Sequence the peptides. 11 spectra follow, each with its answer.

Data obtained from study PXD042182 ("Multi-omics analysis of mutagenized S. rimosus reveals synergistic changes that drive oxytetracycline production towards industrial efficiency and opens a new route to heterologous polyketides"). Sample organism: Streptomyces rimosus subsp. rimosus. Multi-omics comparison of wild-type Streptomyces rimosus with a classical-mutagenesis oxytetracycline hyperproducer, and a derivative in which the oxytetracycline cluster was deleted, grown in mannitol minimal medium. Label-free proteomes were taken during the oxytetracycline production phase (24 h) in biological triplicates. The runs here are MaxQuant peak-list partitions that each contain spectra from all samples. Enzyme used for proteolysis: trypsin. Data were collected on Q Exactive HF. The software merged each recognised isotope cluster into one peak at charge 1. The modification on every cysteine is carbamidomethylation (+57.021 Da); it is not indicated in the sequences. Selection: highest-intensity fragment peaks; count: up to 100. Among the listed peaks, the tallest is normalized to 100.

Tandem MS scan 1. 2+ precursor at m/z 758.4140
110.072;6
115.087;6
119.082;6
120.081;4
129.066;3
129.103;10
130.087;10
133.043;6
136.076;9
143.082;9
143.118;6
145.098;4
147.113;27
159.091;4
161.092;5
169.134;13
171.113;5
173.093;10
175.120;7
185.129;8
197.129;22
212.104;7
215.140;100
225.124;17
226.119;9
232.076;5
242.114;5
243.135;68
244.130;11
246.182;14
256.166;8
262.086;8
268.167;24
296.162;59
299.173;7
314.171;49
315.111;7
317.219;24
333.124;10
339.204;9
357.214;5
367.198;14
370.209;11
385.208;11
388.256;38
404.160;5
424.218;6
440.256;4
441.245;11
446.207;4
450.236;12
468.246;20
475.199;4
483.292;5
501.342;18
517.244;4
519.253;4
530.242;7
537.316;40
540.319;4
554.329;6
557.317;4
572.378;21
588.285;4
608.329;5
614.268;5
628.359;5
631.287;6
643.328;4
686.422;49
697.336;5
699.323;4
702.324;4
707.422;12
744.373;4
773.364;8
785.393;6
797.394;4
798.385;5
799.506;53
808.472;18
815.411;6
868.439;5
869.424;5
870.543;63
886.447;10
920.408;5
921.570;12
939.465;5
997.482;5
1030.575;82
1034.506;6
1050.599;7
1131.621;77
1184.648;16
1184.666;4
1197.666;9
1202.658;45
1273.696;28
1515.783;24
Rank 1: ELAATCALNALAAVK
Confidence in the match: 99%
Chemical formula: C65H114N18O21S; Bonds covered: 13 of 14; Source protein: Endoribonuclease L-PSP (SRIMR7_17825, A0ABY3Z2E4); Order taken from the database: E1-L2
Assignments: 115.087 AA-CO internal, 129.103 y1-H2O, 130.087 y1-NH3, 133.043 imm C(cam), 143.082 AA internal, 143.118 AV-CO internal, 145.098 AT-CO internal, 147.113 y1, 171.113 AV internal, 173.093 AT internal, 185.129 LA internal, 215.140 a2, 225.124 b2-H2O, 226.119 AAT-H2O internal, 232.076 CA internal, 243.135 b2, 244.130 AAT internal, 246.182 y2, 256.166 LAA internal, 262.086 TC internal, 296.162 b3-H2O, 299.173 ALN internal, 314.171 b3, 315.111 ATC-H2O internal, 317.219 y3, 333.124 ATC internal, 357.214 a4, 367.198 b4-H2O, 370.209 ALNA internal, 385.208 b4, 388.256 y4, 404.160 AATC internal, 446.207 TCAL internal, 468.246 b5-H2O, 501.342 y5, 572.378 y6, 686.422 y7, 799.506 y8, 870.543 y9, 997.482 b10-H2O, 1030.575 y10, 1131.621 y11, 1184.648 y12-H2O, 1202.658 y12, 1273.696 y13

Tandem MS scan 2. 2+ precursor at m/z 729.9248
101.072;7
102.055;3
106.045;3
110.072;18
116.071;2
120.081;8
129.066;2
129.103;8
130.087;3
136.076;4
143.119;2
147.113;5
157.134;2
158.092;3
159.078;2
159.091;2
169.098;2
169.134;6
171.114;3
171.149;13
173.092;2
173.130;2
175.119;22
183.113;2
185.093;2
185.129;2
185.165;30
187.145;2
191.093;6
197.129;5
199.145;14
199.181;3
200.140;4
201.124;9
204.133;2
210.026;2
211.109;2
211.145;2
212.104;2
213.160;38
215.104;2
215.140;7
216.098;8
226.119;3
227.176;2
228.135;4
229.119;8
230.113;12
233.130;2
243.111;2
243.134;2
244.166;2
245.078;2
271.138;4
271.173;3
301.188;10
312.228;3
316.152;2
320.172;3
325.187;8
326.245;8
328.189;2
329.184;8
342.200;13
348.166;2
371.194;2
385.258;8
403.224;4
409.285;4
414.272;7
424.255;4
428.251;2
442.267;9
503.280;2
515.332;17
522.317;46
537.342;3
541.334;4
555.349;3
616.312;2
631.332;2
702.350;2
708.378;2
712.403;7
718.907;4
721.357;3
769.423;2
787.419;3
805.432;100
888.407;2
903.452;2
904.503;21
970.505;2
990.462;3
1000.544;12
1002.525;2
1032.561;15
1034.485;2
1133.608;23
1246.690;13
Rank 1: IVLTQVPADHPLR
Confidence in the match: 99%
Chemical formula: C66H111N19O18; Bonds covered: 9 of 12; Source protein: Glyoxalase-like domain protein (SRIMR7_34690, A0ABY3ZAF8); Order taken from the database: I1-V2, A8-D9, P11-L12
Assignments: 101.072 imm Q, 110.072 imm H, 158.092 y1-NH3, 169.098 PA internal, 169.134 VP-CO internal, 175.119 y1, 185.165 a2, 187.145 LT-CO internal, 197.129 VP internal, 200.140 QV-CO internal, 211.145 PL internal, 212.104 TQ-H2O internal, 213.160 b2, 215.140 LT internal, 228.135 QV internal, 230.113 TQ internal, 325.187 QVP internal, 326.245 b3, 329.184 TQV internal, 385.258 y3, 403.224 y7^2, 409.285 b4-H2O, 442.267 VLTQ internal, 522.317 y4, 537.342 b5-H2O, 555.349 b5, 708.378 y6, 787.419 y7-H2O, 805.432 y7, 904.503 y8, 1032.561 y9, 1133.608 y10, 1246.690 y11

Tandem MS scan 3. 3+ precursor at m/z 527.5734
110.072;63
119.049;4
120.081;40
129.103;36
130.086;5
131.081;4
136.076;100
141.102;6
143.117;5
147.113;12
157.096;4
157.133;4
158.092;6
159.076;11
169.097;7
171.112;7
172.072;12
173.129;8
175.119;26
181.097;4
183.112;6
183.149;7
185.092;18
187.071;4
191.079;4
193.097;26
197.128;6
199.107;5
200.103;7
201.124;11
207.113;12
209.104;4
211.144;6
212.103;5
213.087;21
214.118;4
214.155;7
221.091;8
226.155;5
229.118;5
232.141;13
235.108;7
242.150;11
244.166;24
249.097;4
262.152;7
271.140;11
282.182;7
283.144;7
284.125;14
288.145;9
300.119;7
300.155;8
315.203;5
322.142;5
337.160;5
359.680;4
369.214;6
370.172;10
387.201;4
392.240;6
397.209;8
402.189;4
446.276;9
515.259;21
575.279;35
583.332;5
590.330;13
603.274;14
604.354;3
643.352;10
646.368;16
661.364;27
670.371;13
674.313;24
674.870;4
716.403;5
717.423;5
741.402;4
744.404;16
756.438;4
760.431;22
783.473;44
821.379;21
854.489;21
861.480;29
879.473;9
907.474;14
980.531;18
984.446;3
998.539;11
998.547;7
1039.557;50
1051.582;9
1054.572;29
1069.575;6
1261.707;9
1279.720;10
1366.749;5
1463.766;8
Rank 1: LGAGEQPHGDGNADSR
Confidence in the match: 85%
Could also be: another sequence or form, probability 15%
Chemical formula: C62H97N23O26; Bonds covered: 4 of 15; Source protein: Cholesterol oxidase (choD2, A0ABY3Z1H4); Order taken from the database: L1-G2, G4-D14
Assignments: 110.072 imm H, 143.117 a2, 158.092 y1-NH3, 171.112 b2, 175.119 y1, 214.155 a3, 242.150 b3, 262.152 y2

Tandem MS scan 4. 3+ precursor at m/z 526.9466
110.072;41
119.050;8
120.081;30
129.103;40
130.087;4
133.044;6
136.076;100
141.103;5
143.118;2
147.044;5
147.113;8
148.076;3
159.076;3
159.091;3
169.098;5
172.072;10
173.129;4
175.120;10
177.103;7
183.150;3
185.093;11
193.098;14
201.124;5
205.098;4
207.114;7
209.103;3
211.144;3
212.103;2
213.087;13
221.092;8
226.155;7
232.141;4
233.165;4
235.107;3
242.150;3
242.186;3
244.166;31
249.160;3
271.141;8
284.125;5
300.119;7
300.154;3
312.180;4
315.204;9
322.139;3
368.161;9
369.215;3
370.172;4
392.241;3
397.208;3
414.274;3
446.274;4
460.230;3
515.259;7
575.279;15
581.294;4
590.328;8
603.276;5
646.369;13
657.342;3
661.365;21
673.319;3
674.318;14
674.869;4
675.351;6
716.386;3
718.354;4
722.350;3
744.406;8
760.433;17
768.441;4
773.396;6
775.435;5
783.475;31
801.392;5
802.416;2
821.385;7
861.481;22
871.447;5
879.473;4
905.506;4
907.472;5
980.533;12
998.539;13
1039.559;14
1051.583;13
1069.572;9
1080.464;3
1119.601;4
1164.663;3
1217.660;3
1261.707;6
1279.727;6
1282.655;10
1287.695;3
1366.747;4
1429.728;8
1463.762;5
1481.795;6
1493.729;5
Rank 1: PDSPLAHTVASLQSR
Confidence in the match: 99%
Chemical formula: C67H111N21O23; Bonds covered: 9 of 14; Source protein: Succinyl-diaminopimelate desuccinylase (dapE5, A0ABY3ZD73); Order taken from the database: P1-D2, P4-L5, S11-S14
Assignments: 110.072 imm H, 175.120 y1, 185.093 a2, 213.087 b2, 300.119 b3, 369.215 SPLA internal, 581.294 b6, 590.328 y5, 661.365 y6, 674.869 y13-H2O^2, 718.354 b7, 760.433 y7, 801.392 b8-H2O, 861.481 y8, 980.533 y9-H2O, 998.539 y9, 1069.572 y10, 1261.707 y12-H2O, 1279.727 y12, 1366.747 y13, 1463.762 y14-H2O

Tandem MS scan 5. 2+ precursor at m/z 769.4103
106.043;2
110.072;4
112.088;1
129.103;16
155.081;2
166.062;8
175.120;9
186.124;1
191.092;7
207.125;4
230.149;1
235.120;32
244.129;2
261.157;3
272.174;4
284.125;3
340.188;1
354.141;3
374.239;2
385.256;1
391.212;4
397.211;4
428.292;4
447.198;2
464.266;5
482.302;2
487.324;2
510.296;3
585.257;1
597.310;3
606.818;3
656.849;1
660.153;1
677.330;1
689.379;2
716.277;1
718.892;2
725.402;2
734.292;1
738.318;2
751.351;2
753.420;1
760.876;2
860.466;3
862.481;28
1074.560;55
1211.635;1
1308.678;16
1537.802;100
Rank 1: TKPHPDPYLTAAAR
Confidence in the match: 90%
Chemical formula: C69H108N20O20; Bonds covered: 6 of 13; Source protein: 2-deoxyglucose-6-phosphate phosphatase (yniC, A0ABY3ZAF6); Order taken from the database: P5-D6, P7-A13
Assignments: 110.072 imm H, 112.088 imm R-NH3, 175.120 y1, 230.149 b2, 244.129 TAA internal, 447.198 PHPD internal, 464.266 b4, 597.310 y11-H2O^2, 718.892 y13^2, 862.481 y8, 1074.560 y10, 1211.635 y11, 1308.678 y12

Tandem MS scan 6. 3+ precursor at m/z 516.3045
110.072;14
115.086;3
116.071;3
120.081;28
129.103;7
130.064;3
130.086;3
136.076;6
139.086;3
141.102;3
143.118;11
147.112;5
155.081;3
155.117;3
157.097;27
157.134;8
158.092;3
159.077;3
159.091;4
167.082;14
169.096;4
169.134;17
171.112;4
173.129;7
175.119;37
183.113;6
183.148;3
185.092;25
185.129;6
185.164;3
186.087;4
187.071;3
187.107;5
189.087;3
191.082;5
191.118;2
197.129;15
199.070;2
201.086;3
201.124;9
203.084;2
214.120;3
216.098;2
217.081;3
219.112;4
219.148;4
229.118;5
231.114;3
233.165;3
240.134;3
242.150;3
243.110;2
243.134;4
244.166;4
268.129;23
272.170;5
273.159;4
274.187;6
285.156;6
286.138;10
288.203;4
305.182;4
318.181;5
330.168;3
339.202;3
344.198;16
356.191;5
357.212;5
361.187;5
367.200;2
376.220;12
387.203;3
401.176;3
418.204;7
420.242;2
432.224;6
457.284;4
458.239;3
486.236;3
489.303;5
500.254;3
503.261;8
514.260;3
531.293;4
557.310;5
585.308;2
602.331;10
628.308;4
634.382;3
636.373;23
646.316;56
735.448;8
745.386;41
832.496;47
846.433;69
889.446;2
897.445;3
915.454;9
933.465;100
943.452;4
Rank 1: VAFVNALPVFIAGTK
Confidence in the match: 99%
Chemical formula: C75H119N17O18; Bonds covered: 11 of 14; Source protein: Inositol-3-phosphate synthase (ino1, A0ABY3Z214); Order taken from the database: V1-A2, V4-N5, G13-T14
Assignments: 116.071 y2-NH3^2, 120.081 imm F, 129.103 y1-H2O, 130.086 y1-NH3, 143.118 a2, 147.112 y1, 171.112 b2, 305.182 y3, 318.181 b3, 376.220 y4, 489.303 y5, 514.260 b5-NH3, 531.293 b5, 585.308 b6-NH3, 602.331 b6, 636.373 y6, 735.448 y7, 832.496 y8

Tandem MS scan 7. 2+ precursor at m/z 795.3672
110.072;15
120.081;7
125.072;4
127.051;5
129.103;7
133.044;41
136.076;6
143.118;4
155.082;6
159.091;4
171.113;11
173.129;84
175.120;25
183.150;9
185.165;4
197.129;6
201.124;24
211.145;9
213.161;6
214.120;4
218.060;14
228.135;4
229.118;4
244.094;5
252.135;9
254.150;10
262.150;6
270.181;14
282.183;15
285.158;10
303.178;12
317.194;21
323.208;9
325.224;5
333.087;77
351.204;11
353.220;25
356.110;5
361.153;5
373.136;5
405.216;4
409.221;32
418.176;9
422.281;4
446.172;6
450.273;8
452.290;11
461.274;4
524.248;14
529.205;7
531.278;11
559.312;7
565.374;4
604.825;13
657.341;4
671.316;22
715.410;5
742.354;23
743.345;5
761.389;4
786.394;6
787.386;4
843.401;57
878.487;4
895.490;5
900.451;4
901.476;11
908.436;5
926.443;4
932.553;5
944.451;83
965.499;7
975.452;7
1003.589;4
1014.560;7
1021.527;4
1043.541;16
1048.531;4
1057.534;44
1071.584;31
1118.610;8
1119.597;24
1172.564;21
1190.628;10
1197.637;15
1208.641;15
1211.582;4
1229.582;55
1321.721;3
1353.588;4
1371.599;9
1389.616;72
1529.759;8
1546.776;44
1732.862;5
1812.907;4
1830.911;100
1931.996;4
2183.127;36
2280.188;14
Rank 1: TVCGDLTTAFDFSR
Confidence in the match: 99%
Chemical formula: C68H104N18O24S; Bonds covered: 12 of 13; Source protein: phospholipase C (plcN2, A0ABY3YY99); Order taken from the database: T1-V2
Assignments: 120.081 imm F, 133.044 imm C(cam), 173.129 a2, 175.120 y1, 201.124 b2, 262.150 y2, 333.087 CGD internal, 361.153 b3, 409.221 y3, 418.176 b4, 446.172 CGDL internal, 524.248 y4, 671.316 y5, 742.354 y6, 843.401 y7, 926.443 y8-H2O, 944.451 y8, 1057.534 y9, 1172.564 y10, 1211.582 y11-H2O, 1229.582 y11, 1371.599 y12-H2O, 1389.616 y12

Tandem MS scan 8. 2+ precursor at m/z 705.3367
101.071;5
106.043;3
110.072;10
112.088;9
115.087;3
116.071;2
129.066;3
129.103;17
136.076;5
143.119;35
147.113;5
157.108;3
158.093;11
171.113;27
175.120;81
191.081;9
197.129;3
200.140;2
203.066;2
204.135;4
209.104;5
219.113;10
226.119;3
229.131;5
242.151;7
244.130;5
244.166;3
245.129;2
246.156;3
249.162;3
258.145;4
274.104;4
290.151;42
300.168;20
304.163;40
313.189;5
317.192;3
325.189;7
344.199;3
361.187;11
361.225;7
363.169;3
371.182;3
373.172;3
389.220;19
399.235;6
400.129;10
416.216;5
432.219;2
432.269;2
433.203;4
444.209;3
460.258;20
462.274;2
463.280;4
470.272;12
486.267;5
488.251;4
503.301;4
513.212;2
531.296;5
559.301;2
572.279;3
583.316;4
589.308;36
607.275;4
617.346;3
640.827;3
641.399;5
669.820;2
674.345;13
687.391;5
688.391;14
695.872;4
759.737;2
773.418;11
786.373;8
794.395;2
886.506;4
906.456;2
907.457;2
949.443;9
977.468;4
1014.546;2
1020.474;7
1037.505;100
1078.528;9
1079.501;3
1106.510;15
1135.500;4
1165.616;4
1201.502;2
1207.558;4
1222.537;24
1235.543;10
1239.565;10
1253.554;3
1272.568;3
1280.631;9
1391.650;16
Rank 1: AVSDAYVDREER
Confidence in the match: 99%
Chemical formula: C58H92N18O23; Bonds covered: 10 of 11; Source protein: Exodeoxyribonuclease III (xthA, A0ABY3YW54); Order taken from the database: V7-D8
Assignments: 112.088 imm R-NH3, 136.076 imm Y, 143.119 a2, 157.108 y1-H2O, 158.093 y1-NH3, 171.113 b2, 175.120 y1, 203.066 SD internal, 258.145 b3, 274.104 SDA internal, 304.163 y2, 373.172 b4, 416.216 a5, 433.203 y3, 444.209 b5, 572.279 y4-NH3, 589.308 y4, 607.275 b6, 669.820 y11^2, 786.373 y6-NH3, 949.443 y7-NH3, 977.468 b9, 1020.474 y8-NH3, 1037.505 y8, 1106.510 b10, 1135.500 y9-NH3, 1222.537 y10-NH3, 1239.565 y10

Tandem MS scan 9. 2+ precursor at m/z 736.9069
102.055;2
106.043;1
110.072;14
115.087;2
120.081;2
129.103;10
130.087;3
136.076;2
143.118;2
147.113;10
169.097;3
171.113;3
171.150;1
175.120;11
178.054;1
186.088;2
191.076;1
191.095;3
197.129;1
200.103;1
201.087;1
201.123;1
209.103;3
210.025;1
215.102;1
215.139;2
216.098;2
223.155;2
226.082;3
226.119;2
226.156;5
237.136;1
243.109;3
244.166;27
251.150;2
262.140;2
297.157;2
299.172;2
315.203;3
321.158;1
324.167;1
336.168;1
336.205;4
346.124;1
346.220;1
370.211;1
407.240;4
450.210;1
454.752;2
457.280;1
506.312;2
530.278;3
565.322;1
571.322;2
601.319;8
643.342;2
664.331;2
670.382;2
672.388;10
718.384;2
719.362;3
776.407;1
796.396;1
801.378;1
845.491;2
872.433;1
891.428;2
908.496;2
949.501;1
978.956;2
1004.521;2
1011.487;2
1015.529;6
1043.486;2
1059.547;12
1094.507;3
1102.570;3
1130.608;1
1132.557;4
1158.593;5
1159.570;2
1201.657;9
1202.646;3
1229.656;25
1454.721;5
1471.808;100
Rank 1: LTEARPYVEVAPK
Confidence in the match: 99%
Chemical formula: C67H109N17O20; Bonds covered: 7 of 12; Source protein: 5'-3' exonuclease (ypcP, A0ABY3ZAI6); Order taken from the database: L1-T2, A4-R5, P6-E9
Assignments: 102.055 imm E, 129.103 y1-H2O, 130.087 y1-NH3, 136.076 imm Y, 147.113 y1, 197.129 b2-H2O, 215.139 b2, 226.156 y2-H2O, 244.166 y2, 315.203 y3, 530.278 b9^2, 565.322 y10^2, 571.322 b5, 1059.547 b9, 1201.657 a11, 1229.656 b11

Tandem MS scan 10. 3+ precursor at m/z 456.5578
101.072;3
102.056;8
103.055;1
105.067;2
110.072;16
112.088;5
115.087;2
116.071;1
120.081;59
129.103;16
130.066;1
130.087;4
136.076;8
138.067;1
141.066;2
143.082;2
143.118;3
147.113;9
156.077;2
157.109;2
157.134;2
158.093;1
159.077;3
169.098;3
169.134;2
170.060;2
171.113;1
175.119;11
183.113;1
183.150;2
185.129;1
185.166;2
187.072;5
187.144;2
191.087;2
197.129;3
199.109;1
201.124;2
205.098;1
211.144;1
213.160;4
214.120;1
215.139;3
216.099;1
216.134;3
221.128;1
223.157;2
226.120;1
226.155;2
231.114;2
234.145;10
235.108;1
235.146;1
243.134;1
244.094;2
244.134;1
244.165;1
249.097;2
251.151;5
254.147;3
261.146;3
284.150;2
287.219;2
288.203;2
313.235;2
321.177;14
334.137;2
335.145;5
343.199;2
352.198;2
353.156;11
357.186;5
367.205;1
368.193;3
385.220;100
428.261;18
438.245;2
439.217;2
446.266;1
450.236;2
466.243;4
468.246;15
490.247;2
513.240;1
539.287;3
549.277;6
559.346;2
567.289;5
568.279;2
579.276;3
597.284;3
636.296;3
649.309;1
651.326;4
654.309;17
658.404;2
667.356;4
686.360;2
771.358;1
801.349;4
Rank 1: SQHLTFGEFSSK
Confidence in the match: 99%
Chemical formula: C61H90N16O20; Bonds covered: 10 of 11; Source protein: Phosphoserine aminotransferase (serC2, A0ABY3Z034); Order taken from the database: S1-Q2
Assignments: 101.072 imm Q, 102.056 imm E, 110.072 imm H, 120.081 imm F, 129.103 y1-H2O, 130.087 y1-NH3, 147.113 y1, 216.099 b2, 216.134 y2-H2O, 234.145 y2, 284.150 b5^2, 321.177 y3, 335.145 b3-H2O, 352.198 HLT internal, 353.156 b3, 438.245 a4, 450.236 y4-H2O, 466.243 b4, 468.246 y4, 549.277 b5-H2O, 567.289 b5, 568.279 y10-NH3^2, 579.276 y5-H2O, 597.284 y5, 636.296 y6-H2O, 654.309 y6

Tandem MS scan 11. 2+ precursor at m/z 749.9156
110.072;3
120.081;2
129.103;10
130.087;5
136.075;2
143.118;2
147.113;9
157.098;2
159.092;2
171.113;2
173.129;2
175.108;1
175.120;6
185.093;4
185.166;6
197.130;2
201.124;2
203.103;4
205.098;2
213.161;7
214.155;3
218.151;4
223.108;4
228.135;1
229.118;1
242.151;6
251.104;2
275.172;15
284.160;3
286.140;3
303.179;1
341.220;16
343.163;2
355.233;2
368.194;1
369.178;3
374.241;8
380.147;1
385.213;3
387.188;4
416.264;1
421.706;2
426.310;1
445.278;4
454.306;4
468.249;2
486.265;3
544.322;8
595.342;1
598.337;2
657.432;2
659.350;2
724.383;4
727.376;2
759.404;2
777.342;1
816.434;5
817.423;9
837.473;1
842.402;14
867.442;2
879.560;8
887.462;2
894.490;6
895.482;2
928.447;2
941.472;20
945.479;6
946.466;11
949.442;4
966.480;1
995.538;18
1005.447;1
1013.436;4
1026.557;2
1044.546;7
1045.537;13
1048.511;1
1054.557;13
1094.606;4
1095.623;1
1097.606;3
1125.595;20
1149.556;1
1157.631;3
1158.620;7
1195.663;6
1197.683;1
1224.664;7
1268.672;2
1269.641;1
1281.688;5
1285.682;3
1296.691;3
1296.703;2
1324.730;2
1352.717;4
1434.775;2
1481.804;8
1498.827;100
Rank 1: RVENVEDVLAVGAK
Confidence in the match: 99%
Chemical formula: C64H111N19O22; Bonds covered: 9 of 13; Source protein: Polyribonucleotide nucleotidyltransferase (pnp, A0ABY3YWZ8); Order taken from the database: R1-V5
Assignments: 129.103 y1-H2O, 130.087 y1-NH3, 147.113 y1, 201.124 y2-NH3, 218.151 y2, 228.135 AVG internal, 275.172 y3, 341.220 LAVG internal, 343.163 VEN internal, 368.194 b3-NH3, 374.241 y4, 421.706 b7^2, 445.278 y5, 598.337 b5, 657.432 y7, 727.376 b6, 842.402 b7, 941.472 b8, 1026.557 a9, 1054.557 b9, 1097.606 a10, 1125.595 b10, 1224.664 b11, 1281.688 b12, 1324.730 a13, 1352.717 b13, 1498.827 p